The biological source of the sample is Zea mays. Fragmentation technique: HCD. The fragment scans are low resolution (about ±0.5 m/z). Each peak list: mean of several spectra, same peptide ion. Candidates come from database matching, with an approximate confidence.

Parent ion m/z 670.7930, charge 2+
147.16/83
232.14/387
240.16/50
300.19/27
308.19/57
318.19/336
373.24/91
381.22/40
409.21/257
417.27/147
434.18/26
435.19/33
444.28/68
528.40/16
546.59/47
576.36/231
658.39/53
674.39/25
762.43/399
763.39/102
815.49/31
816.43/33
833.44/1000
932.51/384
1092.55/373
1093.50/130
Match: TFC[Carbamidomethyl]VAADDADQK - 99%
Mods: carbamidomethylation on C3 | Calculated mass: 1339.5714 Da | Bond coverage: 6 of 11 | Order not shown by the fragments: T1-F2, A6-D7, D8-Q11
Assignments: y1 +K (147.16), y5 (576.36), y7 +AD (762.43), y8 +A (833.44), y8^2+ (417.27), y9 +V (932.51), y10 +C[Carbamidomethyl] (1092.55), b3 +TFC[Carbamidomethyl] (409.21), y3-17 (373.24), y4-17 (444.28), y6-17 (674.39), y8-18 (815.49), y8-17 (816.43), a3 (381.22), y7 isotope (763.39), y10 isotope (1093.50)